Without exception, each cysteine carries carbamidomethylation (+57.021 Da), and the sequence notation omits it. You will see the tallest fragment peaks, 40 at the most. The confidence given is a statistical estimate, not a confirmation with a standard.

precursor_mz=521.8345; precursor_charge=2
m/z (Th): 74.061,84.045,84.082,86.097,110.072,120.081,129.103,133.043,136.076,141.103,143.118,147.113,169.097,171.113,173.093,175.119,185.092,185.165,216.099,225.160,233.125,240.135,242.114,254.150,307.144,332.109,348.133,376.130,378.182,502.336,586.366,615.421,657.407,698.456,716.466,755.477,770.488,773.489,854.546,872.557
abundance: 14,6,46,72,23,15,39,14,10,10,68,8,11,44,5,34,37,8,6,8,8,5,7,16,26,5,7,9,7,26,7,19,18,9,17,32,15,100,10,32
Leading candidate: GLVGTLTLLR - firm, 99%
Modifications: none | Chemical formula: C47H87N13O13 | Calculated monoisotopic mass: 1041.6546 Da | Explained intensity: 52% | Precursor neutral mass: 1041.654 Da | Residues the ladder does not order: G1-L2, T7-L9
Fragment ions: 773.489 [y7] | 86.097 [immonium L/I] | 143.118 [a2] | 171.113 [b2] | 175.119 [y1] | 872.557 [y8] | 502.336 [y4] | 615.421 [y5] | 716.466 [y6] | 74.061 [immonium T] | 854.546 [y8-H2O] | 698.456 [y6-H2O]

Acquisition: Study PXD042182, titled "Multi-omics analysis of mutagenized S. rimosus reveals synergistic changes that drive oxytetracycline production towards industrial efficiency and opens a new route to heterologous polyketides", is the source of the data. Species: Streptomyces rimosus subsp. rimosus. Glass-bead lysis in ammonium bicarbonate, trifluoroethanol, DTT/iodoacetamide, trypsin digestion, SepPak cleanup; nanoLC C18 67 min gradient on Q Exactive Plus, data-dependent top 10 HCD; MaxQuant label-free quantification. Sample conditions: material: cells. The proteins underwent trypsin digestion. The software merged each recognised isotope cluster into one peak at charge 1.